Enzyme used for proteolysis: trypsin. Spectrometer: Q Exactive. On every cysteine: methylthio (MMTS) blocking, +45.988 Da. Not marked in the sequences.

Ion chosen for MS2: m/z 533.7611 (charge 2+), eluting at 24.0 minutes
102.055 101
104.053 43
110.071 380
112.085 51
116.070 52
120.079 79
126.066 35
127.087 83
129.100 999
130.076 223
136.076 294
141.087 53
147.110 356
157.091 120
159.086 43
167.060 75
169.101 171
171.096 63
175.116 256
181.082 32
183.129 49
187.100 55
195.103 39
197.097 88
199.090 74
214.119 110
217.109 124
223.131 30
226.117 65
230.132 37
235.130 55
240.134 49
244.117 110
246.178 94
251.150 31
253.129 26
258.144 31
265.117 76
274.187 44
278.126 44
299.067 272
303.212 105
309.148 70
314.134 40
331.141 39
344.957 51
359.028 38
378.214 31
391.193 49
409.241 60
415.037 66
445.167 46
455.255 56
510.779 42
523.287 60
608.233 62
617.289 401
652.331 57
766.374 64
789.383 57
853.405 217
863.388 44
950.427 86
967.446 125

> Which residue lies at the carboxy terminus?
Lysine, written K.

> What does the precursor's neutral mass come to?
In daltons, 1065.508, from (m/z − 1.00728) × 2.

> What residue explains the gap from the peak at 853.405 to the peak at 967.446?
Observed difference: 114.041. Matching residue: asparagine (N). Residue mass: 114.043.

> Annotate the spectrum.
Imm-E: 102.055
Imm-Y: 136.076
b2: 214.119
y2: 246.178
y3: 409.241
y4: 523.287
y5: 652.331
y6: 766.374
y7: 853.405
y8-NH3: 950.427
y8: 967.446

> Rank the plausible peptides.
VNSNENYVK, 0.99

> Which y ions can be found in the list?
y2, y3, y4, y5, y6, y7 and y8.